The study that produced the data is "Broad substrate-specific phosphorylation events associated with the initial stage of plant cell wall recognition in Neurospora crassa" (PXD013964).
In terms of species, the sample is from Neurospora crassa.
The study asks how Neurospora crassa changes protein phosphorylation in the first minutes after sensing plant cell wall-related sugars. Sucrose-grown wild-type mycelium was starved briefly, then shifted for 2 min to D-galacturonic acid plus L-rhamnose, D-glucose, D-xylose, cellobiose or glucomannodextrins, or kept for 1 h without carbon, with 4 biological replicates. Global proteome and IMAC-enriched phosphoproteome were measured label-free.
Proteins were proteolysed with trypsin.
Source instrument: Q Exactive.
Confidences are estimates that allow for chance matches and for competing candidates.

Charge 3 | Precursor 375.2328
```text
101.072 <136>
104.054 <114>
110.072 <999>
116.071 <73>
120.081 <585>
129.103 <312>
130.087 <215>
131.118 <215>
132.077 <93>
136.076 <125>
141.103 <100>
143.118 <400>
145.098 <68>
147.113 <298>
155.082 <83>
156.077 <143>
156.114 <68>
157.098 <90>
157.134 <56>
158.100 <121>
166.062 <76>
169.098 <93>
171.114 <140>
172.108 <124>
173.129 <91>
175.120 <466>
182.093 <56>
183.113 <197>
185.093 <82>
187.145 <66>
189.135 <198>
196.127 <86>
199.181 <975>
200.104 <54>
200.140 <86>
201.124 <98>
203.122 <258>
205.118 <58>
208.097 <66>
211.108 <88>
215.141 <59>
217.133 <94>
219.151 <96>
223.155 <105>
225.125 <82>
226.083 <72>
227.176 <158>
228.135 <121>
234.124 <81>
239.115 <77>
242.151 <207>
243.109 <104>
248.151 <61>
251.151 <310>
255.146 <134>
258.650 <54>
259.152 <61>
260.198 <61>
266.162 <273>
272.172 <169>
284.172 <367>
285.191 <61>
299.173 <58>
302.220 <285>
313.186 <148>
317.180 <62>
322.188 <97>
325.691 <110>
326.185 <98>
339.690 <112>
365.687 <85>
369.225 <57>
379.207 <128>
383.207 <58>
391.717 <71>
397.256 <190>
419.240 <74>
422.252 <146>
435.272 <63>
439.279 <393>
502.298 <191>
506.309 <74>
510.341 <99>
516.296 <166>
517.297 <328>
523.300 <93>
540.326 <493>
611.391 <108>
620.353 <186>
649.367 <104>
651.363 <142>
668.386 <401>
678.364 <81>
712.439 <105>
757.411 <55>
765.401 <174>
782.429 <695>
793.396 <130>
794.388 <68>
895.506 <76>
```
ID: LQAVTTLIHK
Estimated confidence: high, 99%
Runners-up: none
Mods: none; Molecular formula: C51H90N14O14; Calculated monoisotopic mass: 1122.6761 Da; Precursor error: +0.4 ppm; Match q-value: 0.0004; Source protein: RIC8 (ric8, Q7SD74); Residues: 12-21; Species: Neurospora crassa; Precursor neutral mass: 1122.677 Da
Labelled peaks: [(101.072, "immonium Q"), (110.072, "immonium H"), (129.103, "y1-H2O"), (130.087, "y1-NH3"), (147.113, "y1"), (225.125, "b2-NH3"), (242.151, "b2"), (266.162, "y2-H2O"), (284.172, "y2"), (285.191, "a3"), (313.186, "b3"), (369.225, "parent-H2O^3"), (397.256, "y3"), (510.341, "y4"), (611.391, "y5"), (712.439, "y6")]